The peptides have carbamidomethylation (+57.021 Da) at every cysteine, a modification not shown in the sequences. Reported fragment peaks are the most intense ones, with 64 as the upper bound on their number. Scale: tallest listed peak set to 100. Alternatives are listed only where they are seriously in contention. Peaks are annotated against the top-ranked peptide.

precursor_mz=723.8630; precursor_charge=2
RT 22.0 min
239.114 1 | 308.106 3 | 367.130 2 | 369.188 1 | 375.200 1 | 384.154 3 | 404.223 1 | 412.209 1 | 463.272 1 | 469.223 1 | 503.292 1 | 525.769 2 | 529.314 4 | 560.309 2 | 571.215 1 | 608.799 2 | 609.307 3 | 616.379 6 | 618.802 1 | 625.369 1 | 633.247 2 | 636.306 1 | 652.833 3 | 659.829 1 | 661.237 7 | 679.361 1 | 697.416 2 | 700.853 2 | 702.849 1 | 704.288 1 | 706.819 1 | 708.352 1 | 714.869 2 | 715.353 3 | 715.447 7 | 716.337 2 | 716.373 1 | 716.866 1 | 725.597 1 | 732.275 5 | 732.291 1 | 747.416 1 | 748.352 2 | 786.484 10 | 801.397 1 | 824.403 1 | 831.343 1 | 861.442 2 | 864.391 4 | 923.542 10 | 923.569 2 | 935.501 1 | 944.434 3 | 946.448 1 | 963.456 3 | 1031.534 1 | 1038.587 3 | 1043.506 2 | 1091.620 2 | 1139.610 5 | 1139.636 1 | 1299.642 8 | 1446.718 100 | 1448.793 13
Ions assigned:
- b2, 308.106
- y3, 404.223
- y4, 503.292
- y5, 616.379
- a5, 633.247
- b5, 661.237
- precursor-18(2+), 714.869
- precursor-17(2+), 715.353
- y6, 715.447
- b6, 732.275
- y7, 786.484
- b7, 831.343
- y8, 923.542
- b8, 944.434
- y9, 1038.587
- b9, 1043.506
- y10, 1139.610
- y11, 1299.642
- precursor, 1446.718
Putative IDs:
- FCTDHAVLVQTR: 0.99
Chemical formula: C62H99N19O19S
Calculated mass: 1445.7085 Da
Species: Mus musculus
Peptide ends: one end was not made by the enzyme

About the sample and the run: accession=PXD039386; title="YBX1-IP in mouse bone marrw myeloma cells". The sample was obtained from Mus musculus. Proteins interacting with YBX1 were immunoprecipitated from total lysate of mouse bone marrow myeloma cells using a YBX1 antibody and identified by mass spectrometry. Sample conditions: material: bone marrow myeloma cells; treatment: immunoprecipitation with anti-YBX1 antibody; extract: YBX1 immunoprecipitate, in-gel trypsin digest. Enzymatic digestion was performed using trypsin. Acquired on Q Exactive HF with CID.